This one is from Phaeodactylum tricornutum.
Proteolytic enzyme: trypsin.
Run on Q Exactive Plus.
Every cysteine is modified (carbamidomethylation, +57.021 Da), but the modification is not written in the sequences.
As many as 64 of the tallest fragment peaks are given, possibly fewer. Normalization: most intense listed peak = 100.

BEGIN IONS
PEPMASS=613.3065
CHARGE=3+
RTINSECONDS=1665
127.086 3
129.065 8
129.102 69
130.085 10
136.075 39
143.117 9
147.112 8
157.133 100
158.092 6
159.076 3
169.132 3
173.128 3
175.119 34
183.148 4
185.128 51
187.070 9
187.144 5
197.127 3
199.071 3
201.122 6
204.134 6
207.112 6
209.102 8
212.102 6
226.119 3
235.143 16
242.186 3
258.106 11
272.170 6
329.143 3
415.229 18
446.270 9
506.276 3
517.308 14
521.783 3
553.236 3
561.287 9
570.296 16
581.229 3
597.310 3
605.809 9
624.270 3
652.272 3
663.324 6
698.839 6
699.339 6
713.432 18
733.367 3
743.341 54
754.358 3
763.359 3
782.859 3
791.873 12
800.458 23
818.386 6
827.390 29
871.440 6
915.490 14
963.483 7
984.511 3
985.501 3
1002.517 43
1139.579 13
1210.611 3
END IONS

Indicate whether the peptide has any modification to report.
The answer is no.

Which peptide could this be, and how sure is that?
ALAGEADAHSDSPVAGTIR
P(correct): 99%

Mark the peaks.
129.07 = int(AG); 157.13 = a2; 158.09 = y1-NH3; 159.08 = int(GT); 169.13 = int(PV-CO); 175.12 = y1; 185.13 = b2; 187.07 = int(GE); 197.13 = int(PV); 209.10 = int(AH); 258.11 = int(AGE); 329.14 = int(AGEA); 446.27 = y4; 517.31 = y5; 561.29 = y11-H2O++; 570.30 = y11++; 605.81 = y12++; 663.32 = y13++; 698.84 = y14++; 699.34 = y14++ 13C; 713.43 = y7; 754.36 = y15-H2O++; 763.36 = y15++; 782.86 = y16-H2O++; 791.87 = y16++; 800.46 = y8; 818.39 = b9-H2O; 827.39 = y17++; 915.49 = y9; 984.51 = y10-H2O; 985.50 = y10-NH3; 1002.52 = y10; 1139.58 = y11; 1210.61 = y12